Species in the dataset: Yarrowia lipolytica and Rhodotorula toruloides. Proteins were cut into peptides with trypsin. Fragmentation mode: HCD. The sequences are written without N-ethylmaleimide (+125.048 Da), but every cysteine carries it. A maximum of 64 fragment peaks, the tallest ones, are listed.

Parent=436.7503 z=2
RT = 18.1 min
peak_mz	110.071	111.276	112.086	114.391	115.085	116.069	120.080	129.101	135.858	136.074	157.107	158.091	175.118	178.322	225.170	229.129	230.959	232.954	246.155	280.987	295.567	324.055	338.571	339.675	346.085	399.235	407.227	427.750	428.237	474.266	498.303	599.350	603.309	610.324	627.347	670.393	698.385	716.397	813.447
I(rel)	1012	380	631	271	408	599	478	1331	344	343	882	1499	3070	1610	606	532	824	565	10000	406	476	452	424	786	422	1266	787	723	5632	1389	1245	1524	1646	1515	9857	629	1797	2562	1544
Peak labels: y1 +R 175.118, y2 +A 246.155, y4 +VE 474.266, y5 +E 603.309, y6 +I 716.397, b3 +RIE 399.235, b4 +V 498.303, b5 +E 627.347, b6 +A 698.385, y1-H2O 157.107, y1-NH3 158.091, y2-NH3 229.129, b5-NH3 610.324, a5 599.350, parent-H2O^2+ 427.750, parent-NH3^2+ 428.237, imm. R-NH3 112.086
First choice: RIEVEAR 0.99
Modified residues: none
Chemical formula: C36H65N13O12
Theoretical neutral mass: 871.4876 Da
Error: -1.7 ppm
Matched intensity: 76%
Bond coverage: 6 of 6
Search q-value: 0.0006
Residues the ladder does not order: none